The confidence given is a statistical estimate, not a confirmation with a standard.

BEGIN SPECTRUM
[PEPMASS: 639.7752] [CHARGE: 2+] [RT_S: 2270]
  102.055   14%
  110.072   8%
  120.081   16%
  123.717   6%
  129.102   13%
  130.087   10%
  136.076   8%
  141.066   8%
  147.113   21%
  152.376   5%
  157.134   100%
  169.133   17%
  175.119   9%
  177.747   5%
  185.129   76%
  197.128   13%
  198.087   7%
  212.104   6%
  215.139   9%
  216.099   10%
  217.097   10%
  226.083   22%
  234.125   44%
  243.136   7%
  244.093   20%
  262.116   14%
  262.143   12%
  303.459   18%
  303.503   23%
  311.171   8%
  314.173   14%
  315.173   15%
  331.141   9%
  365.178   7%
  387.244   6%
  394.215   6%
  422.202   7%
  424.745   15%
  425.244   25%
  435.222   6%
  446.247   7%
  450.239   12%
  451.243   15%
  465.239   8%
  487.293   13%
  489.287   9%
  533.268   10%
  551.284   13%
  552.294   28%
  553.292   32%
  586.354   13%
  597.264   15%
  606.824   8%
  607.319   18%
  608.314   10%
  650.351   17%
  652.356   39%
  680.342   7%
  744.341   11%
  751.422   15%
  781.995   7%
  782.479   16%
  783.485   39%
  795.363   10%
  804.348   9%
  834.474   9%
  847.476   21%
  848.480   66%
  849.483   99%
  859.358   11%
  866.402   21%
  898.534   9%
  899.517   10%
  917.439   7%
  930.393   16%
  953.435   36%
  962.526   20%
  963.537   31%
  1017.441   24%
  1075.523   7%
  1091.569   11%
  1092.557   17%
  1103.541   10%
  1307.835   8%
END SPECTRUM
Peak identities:
y1 +R: 175.119
y5: 597.264
y6 +F: 744.341
y7 +D: 859.358
y8 +A: 930.393
y9 +S: 1017.441
b2 +NF: 262.116
y5-64: 533.268
y7-64: 795.363
y8-64: 866.402
b3-18: 331.141
a2: 234.125
immonium F: 120.081
Rank 1: NFSADFSSTM(+15.99)R (prob. 90%)
Modifications: oxidation on M10
Molecular formula: C53H79N15O20S
Precursor mass error: +0.9 ppm
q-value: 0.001
Protein match: GH10162p (Sou, Q9W2N5)
Protein's organism: Drosophila melanogaster
Residues whose order the peaks leave open: N1-F2, S7-M10

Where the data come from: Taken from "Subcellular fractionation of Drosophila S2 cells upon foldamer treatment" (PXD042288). The sample comes from Drosophila melanogaster. enzyme=trypsin. MS/MS on Q Exactive HF, fragmentation by HCD.